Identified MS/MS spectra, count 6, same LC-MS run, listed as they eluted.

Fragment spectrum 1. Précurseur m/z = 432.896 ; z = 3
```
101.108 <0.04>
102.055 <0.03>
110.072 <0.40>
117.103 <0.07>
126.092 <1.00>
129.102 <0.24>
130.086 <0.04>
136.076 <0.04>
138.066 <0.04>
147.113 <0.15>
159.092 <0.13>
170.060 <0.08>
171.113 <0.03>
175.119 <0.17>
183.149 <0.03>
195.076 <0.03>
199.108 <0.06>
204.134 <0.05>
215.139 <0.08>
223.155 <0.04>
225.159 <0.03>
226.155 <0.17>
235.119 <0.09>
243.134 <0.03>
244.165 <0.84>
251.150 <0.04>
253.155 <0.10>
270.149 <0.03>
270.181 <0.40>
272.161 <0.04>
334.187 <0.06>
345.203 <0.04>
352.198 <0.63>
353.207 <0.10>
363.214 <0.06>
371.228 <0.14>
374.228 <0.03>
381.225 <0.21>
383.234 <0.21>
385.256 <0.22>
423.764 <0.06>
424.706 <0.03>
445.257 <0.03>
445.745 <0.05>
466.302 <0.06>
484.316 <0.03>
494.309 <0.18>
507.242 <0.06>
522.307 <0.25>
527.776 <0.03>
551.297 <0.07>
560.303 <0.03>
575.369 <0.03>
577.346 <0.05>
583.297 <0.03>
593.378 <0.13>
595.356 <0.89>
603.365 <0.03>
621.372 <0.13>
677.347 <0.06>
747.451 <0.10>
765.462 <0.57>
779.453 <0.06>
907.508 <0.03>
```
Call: IEM[+15.9949]QSK[+42.0106]HPIR
Match probability: 0.99
Chemical formula: C55H93N17O17S | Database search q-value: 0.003 | Precursor neutral mass: 1295.666 Da | Order not fixed by the main ion series: I1-E2, S5-H7, P8-I9
Explained peaks:
```
101.108 <0.04> = n/a
102.055 <0.03> = imm(E)
110.072 <0.40> = imm(H)
117.103 <0.07> = n/a
126.092 <1.00> = imm(K(ac)-NH3)
129.102 <0.24> = n/a
130.086 <0.04> = n/a
136.076 <0.04> = n/a
138.066 <0.04> = n/a
147.113 <0.15> = n/a
159.092 <0.13> = n/a
170.060 <0.08> = n/a
171.113 <0.03> = n/a
175.119 <0.17> = y1
183.149 <0.03> = n/a
195.076 <0.03> = n/a
199.108 <0.06> = n/a
204.134 <0.05> = n/a
215.139 <0.08> = a2
223.155 <0.04> = n/a
225.159 <0.03> = n/a
226.155 <0.17> = n/a
235.119 <0.09> = n/a
243.134 <0.03> = b2
244.165 <0.84> = n/a
251.150 <0.04> = n/a
253.155 <0.10> = n/a
270.149 <0.03> = n/a
270.181 <0.40> = n/a
272.161 <0.04> = n/a
334.187 <0.06> = n/a
345.203 <0.04> = n/a
352.198 <0.63> = n/a
353.207 <0.10> = n/a
363.214 <0.06> = n/a
371.228 <0.14> = n/a
374.228 <0.03> = n/a
381.225 <0.21> = y6-H2O(2+)
383.234 <0.21> = n/a
385.256 <0.22> = y3
423.764 <0.06> = n/a
424.706 <0.03> = n/a
445.257 <0.03> = y7-H2O(2+)
445.745 <0.05> = y7-NH3(2+)
466.302 <0.06> = n/a
484.316 <0.03> = n/a
494.309 <0.18> = n/a
507.242 <0.06> = n/a
522.307 <0.25> = n/a
527.776 <0.03> = y8(2+)
551.297 <0.07> = n/a
560.303 <0.03> = n/a
575.369 <0.03> = n/a
577.346 <0.05> = n/a
583.297 <0.03> = y9-H2O(2+)
593.378 <0.13> = n/a
595.356 <0.89> = n/a
603.365 <0.03> = n/a
621.372 <0.13> = n/a
677.347 <0.06> = n/a
747.451 <0.10> = n/a
765.462 <0.57> = n/a
779.453 <0.06> = y6
907.508 <0.03> = y7
```

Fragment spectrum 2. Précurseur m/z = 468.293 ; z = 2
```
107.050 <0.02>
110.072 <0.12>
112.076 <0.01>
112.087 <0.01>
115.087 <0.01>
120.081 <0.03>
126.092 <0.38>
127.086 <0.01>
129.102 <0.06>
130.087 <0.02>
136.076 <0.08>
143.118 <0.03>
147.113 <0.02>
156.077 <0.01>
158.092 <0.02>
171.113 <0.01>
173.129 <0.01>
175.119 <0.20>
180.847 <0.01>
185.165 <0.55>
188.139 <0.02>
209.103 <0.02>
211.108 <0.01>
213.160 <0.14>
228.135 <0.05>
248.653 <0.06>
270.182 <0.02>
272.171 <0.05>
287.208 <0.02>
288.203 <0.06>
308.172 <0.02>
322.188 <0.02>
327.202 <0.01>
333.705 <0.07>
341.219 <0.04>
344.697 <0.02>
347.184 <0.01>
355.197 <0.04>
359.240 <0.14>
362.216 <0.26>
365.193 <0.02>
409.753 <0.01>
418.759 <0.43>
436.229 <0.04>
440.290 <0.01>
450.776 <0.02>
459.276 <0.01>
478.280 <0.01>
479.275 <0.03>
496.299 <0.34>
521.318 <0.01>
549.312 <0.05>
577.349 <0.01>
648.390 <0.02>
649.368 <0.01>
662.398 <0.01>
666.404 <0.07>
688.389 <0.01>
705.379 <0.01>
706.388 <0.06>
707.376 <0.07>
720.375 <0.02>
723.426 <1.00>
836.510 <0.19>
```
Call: VLGK[+42.0106]HAIR
Match probability: 0.99
Chemical formula: C42H74N14O10 | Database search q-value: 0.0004 | Precursor neutral mass: 934.571 Da | Order not fixed by the main ion series: none
Explained peaks:
```
107.050 <0.02> = n/a
110.072 <0.12> = imm(H)
112.076 <0.01> = n/a
112.087 <0.01> = imm(R-NH3)
115.087 <0.01> = n/a
120.081 <0.03> = n/a
126.092 <0.38> = imm(K(ac)-NH3)
127.086 <0.01> = n/a
129.102 <0.06> = n/a
130.087 <0.02> = n/a
136.076 <0.08> = n/a
143.118 <0.03> = imm(K(ac))
147.113 <0.02> = n/a
156.077 <0.01> = n/a
158.092 <0.02> = y1-NH3
171.113 <0.01> = int LG
173.129 <0.01> = n/a
175.119 <0.20> = y1
180.847 <0.01> = n/a
185.165 <0.55> = a2
188.139 <0.02> = n/a
209.103 <0.02> = int HA
211.108 <0.01> = n/a
213.160 <0.14> = b2
228.135 <0.05> = int GK[+42.0106]
248.653 <0.06> = y4(2+)
270.182 <0.02> = b3
272.171 <0.05> = n/a
287.208 <0.02> = n/a
288.203 <0.06> = y2
308.172 <0.02> = int K[+42.0106]H
322.188 <0.02> = int HAI
327.202 <0.01> = n/a
333.705 <0.07> = y5(2+)
341.219 <0.04> = int LGK[+42.0106]
344.697 <0.02> = n/a
347.184 <0.01> = n/a
355.197 <0.04> = n/a
359.240 <0.14> = y3
362.216 <0.26> = y6(2+)
365.193 <0.02> = int GK[+42.0106]H
409.753 <0.01> = n/a
418.759 <0.43> = y7(2+)
436.229 <0.04> = int GK[+42.0106]HA
440.290 <0.01> = b4
450.776 <0.02> = n/a
459.276 <0.01> = n/a
478.280 <0.01> = int LGK[+42.0106]H
479.275 <0.03> = y4-NH3
496.299 <0.34> = y4
521.318 <0.01> = n/a
549.312 <0.05> = n/a
577.349 <0.01> = b5
648.390 <0.02> = n/a
649.368 <0.01> = n/a
662.398 <0.01> = n/a
666.404 <0.07> = y5
688.389 <0.01> = n/a
705.379 <0.01> = n/a
706.388 <0.06> = n/a
707.376 <0.07> = n/a
720.375 <0.02> = n/a
723.426 <1.00> = y6
836.510 <0.19> = y7
```

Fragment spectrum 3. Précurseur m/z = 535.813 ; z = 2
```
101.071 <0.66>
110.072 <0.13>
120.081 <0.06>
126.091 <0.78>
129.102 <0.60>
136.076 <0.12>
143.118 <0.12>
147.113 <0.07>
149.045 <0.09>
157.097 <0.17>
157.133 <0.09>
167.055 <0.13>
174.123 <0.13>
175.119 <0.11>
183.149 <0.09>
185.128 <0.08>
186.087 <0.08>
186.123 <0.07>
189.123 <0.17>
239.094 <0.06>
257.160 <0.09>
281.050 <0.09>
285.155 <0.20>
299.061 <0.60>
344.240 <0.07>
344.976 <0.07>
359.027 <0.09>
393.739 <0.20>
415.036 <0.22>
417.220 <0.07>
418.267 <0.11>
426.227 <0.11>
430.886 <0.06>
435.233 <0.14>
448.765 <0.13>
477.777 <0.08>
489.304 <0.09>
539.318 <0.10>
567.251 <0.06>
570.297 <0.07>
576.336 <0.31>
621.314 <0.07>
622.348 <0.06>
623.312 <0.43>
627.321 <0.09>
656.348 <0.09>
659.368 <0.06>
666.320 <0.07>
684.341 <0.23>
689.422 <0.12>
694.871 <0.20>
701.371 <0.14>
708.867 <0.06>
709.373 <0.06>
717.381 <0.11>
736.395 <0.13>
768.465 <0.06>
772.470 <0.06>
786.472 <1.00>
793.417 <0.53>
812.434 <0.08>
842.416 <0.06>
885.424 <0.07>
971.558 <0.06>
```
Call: VGQPLSAK[+42.0106]TK
Match probability: 0.98
Chemical formula: C47H83N13O15 | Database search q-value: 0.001 | Precursor neutral mass: 1069.611 Da | Order not fixed by the main ion series: K8-T9
Explained peaks:
```
101.071 <0.66> = imm(Q)
110.072 <0.13> = n/a
120.081 <0.06> = n/a
126.091 <0.78> = imm(K(ac)-NH3)
129.102 <0.60> = a2
136.076 <0.12> = n/a
143.118 <0.12> = imm(K(ac))
147.113 <0.07> = y1
149.045 <0.09> = n/a
157.097 <0.17> = b2
157.133 <0.09> = n/a
167.055 <0.13> = n/a
174.123 <0.13> = n/a
175.119 <0.11> = n/a
183.149 <0.09> = n/a
185.128 <0.08> = n/a
186.087 <0.08> = n/a
186.123 <0.07> = n/a
189.123 <0.17> = n/a
239.094 <0.06> = n/a
257.160 <0.09> = a3
281.050 <0.09> = n/a
285.155 <0.20> = b3
299.061 <0.60> = n/a
344.240 <0.07> = n/a
344.976 <0.07> = n/a
359.027 <0.09> = n/a
393.739 <0.20> = y7(2+)
415.036 <0.22> = n/a
417.220 <0.07> = n/a
418.267 <0.11> = y3
426.227 <0.11> = n/a
430.886 <0.06> = n/a
435.233 <0.14> = n/a
448.765 <0.13> = y8-H2O(2+)
477.777 <0.08> = n/a
489.304 <0.09> = y4
539.318 <0.10> = int PLSAK[+42.0106]
567.251 <0.06> = n/a
570.297 <0.07> = n/a
576.336 <0.31> = y5
621.314 <0.07> = n/a
622.348 <0.06> = n/a
623.312 <0.43> = n/a
627.321 <0.09> = n/a
656.348 <0.09> = n/a
659.368 <0.06> = n/a
666.320 <0.07> = n/a
684.341 <0.23> = n/a
689.422 <0.12> = y6
694.871 <0.20> = n/a
701.371 <0.14> = n/a
708.867 <0.06> = n/a
709.373 <0.06> = n/a
717.381 <0.11> = n/a
736.395 <0.13> = n/a
768.465 <0.06> = y7-H2O
772.470 <0.06> = n/a
786.472 <1.00> = y7
793.417 <0.53> = n/a
812.434 <0.08> = n/a
842.416 <0.06> = n/a
885.424 <0.07> = n/a
971.558 <0.06> = y9
```

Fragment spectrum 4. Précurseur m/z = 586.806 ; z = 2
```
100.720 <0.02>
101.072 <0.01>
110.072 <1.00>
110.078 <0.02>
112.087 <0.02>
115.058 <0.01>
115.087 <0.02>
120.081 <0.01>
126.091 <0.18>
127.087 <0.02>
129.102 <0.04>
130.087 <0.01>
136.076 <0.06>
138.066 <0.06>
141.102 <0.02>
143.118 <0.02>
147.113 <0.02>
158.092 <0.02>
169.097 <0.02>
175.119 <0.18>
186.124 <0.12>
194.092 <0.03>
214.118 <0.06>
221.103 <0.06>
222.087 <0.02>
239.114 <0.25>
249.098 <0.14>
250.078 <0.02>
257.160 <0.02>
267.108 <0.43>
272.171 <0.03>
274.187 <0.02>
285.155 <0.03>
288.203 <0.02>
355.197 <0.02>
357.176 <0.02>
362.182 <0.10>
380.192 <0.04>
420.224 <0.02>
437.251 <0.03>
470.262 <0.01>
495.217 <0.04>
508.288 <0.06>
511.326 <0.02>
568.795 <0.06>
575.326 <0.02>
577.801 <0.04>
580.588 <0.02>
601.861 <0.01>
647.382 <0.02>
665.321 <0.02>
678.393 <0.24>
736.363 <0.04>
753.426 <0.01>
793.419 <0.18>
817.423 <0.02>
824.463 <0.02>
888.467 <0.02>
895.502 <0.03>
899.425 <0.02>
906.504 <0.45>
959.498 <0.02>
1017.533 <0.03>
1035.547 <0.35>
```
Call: HEIDK[+42.0106]AYVR
Match probability: 0.99
Chemical formula: C52H81N15O16 | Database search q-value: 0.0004 | Precursor neutral mass: 1171.597 Da | Order not fixed by the main ion series: none
Explained peaks:
```
100.720 <0.02> = n/a
101.072 <0.01> = n/a
110.072 <1.00> = imm(H)
110.078 <0.02> = n/a
112.087 <0.02> = imm(R-NH3)
115.058 <0.01> = n/a
115.087 <0.02> = n/a
120.081 <0.01> = n/a
126.091 <0.18> = imm(K(ac)-NH3)
127.087 <0.02> = n/a
129.102 <0.04> = n/a
130.087 <0.01> = n/a
136.076 <0.06> = imm(Y)
138.066 <0.06> = n/a
141.102 <0.02> = n/a
143.118 <0.02> = imm(K(ac))
147.113 <0.02> = n/a
158.092 <0.02> = y1-NH3
169.097 <0.02> = n/a
175.119 <0.18> = y1
186.124 <0.12> = n/a
194.092 <0.03> = n/a
214.118 <0.06> = n/a
221.103 <0.06> = n/a
222.087 <0.02> = n/a
239.114 <0.25> = a2
249.098 <0.14> = b2-H2O
250.078 <0.02> = n/a
257.160 <0.02> = y2-NH3
267.108 <0.43> = b2
272.171 <0.03> = n/a
274.187 <0.02> = y2
285.155 <0.03> = n/a
288.203 <0.02> = n/a
355.197 <0.02> = n/a
357.176 <0.02> = int DK[+42.0106]A
362.182 <0.10> = b3-H2O
380.192 <0.04> = b3
420.224 <0.02> = y3-NH3
437.251 <0.03> = y3
470.262 <0.01> = int IDK[+42.0106]A
495.217 <0.04> = b4
508.288 <0.06> = y4
511.326 <0.02> = n/a
568.795 <0.06> = n/a
575.326 <0.02> = n/a
577.801 <0.04> = p-H2O(2+)
580.588 <0.02> = n/a
601.861 <0.01> = n/a
647.382 <0.02> = n/a
665.321 <0.02> = b5
678.393 <0.24> = y5
736.363 <0.04> = b6
753.426 <0.01> = n/a
793.419 <0.18> = y6
817.423 <0.02> = n/a
824.463 <0.02> = n/a
888.467 <0.02> = n/a
895.502 <0.03> = n/a
899.425 <0.02> = b7
906.504 <0.45> = y7
959.498 <0.02> = n/a
1017.533 <0.03> = y8-H2O
1035.547 <0.35> = y8
```

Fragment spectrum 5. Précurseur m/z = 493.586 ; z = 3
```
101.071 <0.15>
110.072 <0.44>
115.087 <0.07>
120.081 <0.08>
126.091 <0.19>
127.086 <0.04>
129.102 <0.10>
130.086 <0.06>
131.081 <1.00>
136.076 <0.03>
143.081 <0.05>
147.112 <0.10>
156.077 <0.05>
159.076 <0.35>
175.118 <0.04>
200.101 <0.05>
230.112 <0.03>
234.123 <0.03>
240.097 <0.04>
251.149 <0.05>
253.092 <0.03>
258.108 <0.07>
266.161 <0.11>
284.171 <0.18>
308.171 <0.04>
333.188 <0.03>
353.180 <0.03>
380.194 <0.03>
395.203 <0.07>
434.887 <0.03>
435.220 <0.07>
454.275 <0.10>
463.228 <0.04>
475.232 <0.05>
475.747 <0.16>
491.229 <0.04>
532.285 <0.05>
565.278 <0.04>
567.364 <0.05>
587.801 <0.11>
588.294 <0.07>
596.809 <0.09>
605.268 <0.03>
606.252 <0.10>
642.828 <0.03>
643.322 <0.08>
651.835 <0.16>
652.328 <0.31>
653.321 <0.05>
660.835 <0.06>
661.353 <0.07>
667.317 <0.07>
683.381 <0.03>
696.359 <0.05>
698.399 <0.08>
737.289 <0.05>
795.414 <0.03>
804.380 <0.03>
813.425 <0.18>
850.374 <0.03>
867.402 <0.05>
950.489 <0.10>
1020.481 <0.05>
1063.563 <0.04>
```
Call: SAQELHDMLK[+42.0106]HK
Match probability: 0.99
Chemical formula: C63H103N19O20S | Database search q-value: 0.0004 | Precursor neutral mass: 1477.736 Da | Order not fixed by the main ion series: none
Explained peaks:
```
101.071 <0.15> = imm(Q)
110.072 <0.44> = imm(H)
115.087 <0.07> = n/a
120.081 <0.08> = n/a
126.091 <0.19> = imm(K(ac)-NH3)
127.086 <0.04> = n/a
129.102 <0.10> = y1-H2O
130.086 <0.06> = y1-NH3
131.081 <1.00> = a2
136.076 <0.03> = n/a
143.081 <0.05> = n/a
147.112 <0.10> = y1
156.077 <0.05> = n/a
159.076 <0.35> = b2
175.118 <0.04> = n/a
200.101 <0.05> = int AQ
230.112 <0.03> = int QE-CO
234.123 <0.03> = n/a
240.097 <0.04> = int QE-H2O
251.149 <0.05> = int LH
253.092 <0.03> = int HD
258.108 <0.07> = int QE
266.161 <0.11> = y2-H2O
284.171 <0.18> = y2
308.171 <0.04> = int K[+42.0106]H
333.188 <0.03> = n/a
353.180 <0.03> = n/a
380.194 <0.03> = int ELH
395.203 <0.07> = n/a
434.887 <0.03> = n/a
435.220 <0.07> = n/a
454.275 <0.10> = y3
463.228 <0.04> = n/a
475.232 <0.05> = n/a
475.747 <0.16> = y7(2+)
491.229 <0.04> = n/a
532.285 <0.05> = y8(2+)
565.278 <0.04> = n/a
567.364 <0.05> = y4
587.801 <0.11> = y9-H2O(2+)
588.294 <0.07> = y9-NH3(2+)
596.809 <0.09> = y9(2+)
605.268 <0.03> = n/a
606.252 <0.10> = n/a
642.828 <0.03> = n/a
643.322 <0.08> = n/a
651.835 <0.16> = y10-H2O(2+)
652.328 <0.31> = y10-NH3(2+)
653.321 <0.05> = n/a
660.835 <0.06> = y10(2+)
661.353 <0.07> = n/a
667.317 <0.07> = n/a
683.381 <0.03> = n/a
696.359 <0.05> = y11(2+)
698.399 <0.08> = y5
737.289 <0.05> = n/a
795.414 <0.03> = y6-H2O
804.380 <0.03> = n/a
813.425 <0.18> = y6
850.374 <0.03> = n/a
867.402 <0.05> = n/a
950.489 <0.10> = y7
1020.481 <0.05> = n/a
1063.563 <0.04> = y8
```

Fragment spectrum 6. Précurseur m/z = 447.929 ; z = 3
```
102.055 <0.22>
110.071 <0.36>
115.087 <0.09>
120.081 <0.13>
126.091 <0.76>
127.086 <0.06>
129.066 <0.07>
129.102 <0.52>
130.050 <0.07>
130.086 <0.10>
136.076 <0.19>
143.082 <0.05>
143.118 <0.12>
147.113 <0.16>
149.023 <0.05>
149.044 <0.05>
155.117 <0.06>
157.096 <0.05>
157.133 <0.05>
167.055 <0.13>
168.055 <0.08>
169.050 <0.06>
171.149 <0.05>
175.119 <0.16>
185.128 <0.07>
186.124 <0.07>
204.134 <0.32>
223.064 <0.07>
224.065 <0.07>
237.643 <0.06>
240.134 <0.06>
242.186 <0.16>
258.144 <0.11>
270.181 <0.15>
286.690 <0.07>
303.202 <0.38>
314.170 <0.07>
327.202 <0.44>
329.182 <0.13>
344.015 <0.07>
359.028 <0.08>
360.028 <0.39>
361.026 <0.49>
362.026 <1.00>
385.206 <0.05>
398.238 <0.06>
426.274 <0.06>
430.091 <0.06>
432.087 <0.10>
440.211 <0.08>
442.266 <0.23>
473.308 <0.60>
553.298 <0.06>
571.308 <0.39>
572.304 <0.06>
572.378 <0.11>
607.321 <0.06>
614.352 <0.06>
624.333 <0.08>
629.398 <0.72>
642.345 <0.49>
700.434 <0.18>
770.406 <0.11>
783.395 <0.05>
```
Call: KEALEAAGVK[+42.0106]VGK
Match probability: 0.99
Chemical formula: C59H104N16O19 | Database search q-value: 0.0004 | Precursor neutral mass: 1340.765 Da | Order not fixed by the main ion series: K1-E2
Explained peaks:
```
102.055 <0.22> = imm(E)
110.071 <0.36> = n/a
115.087 <0.09> = n/a
120.081 <0.13> = n/a
126.091 <0.76> = imm(K(ac)-NH3)
127.086 <0.06> = n/a
129.066 <0.07> = n/a
129.102 <0.52> = y1-H2O
130.050 <0.07> = n/a
130.086 <0.10> = y1-NH3
136.076 <0.19> = n/a
143.082 <0.05> = n/a
143.118 <0.12> = imm(K(ac))
147.113 <0.16> = y1
149.023 <0.05> = n/a
149.044 <0.05> = n/a
155.117 <0.06> = n/a
157.096 <0.05> = n/a
157.133 <0.05> = n/a
167.055 <0.13> = n/a
168.055 <0.08> = n/a
169.050 <0.06> = n/a
171.149 <0.05> = n/a
175.119 <0.16> = n/a
185.128 <0.07> = n/a
186.124 <0.07> = y2-H2O
204.134 <0.32> = y2
223.064 <0.07> = n/a
224.065 <0.07> = n/a
237.643 <0.06> = n/a
240.134 <0.06> = b2-H2O
242.186 <0.16> = n/a
258.144 <0.11> = b2
270.181 <0.15> = n/a
286.690 <0.07> = y5(2+)
303.202 <0.38> = y3
314.170 <0.07> = int EAL
327.202 <0.44> = int GVK[+42.0106]
329.182 <0.13> = b3
344.015 <0.07> = n/a
359.028 <0.08> = n/a
360.028 <0.39> = n/a
361.026 <0.49> = n/a
362.026 <1.00> = n/a
385.206 <0.05> = int ALEA
398.238 <0.06> = int AGVK[+42.0106]
426.274 <0.06> = n/a
430.091 <0.06> = n/a
432.087 <0.10> = n/a
440.211 <0.08> = n/a
442.266 <0.23> = b4
473.308 <0.60> = y4
553.298 <0.06> = b5-H2O
571.308 <0.39> = b5
572.304 <0.06> = n/a
572.378 <0.11> = y5
607.321 <0.06> = n/a
614.352 <0.06> = a6
624.333 <0.08> = b6-H2O
629.398 <0.72> = y6
642.345 <0.49> = b6
700.434 <0.18> = y7
770.406 <0.11> = b8
783.395 <0.05> = n/a
```

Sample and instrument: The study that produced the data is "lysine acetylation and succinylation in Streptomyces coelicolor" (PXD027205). The sample was sourced from Streptomyces coelicolor. Sample details: strain: M145; material: mycelium cells; medium: TSB with 50 mM glucose; time: log phase, 2 days. The proteins were cleaved with trypsin. Tandem mass spectra were obtained on Q Exactive HF-X by means of HCD fragmentation.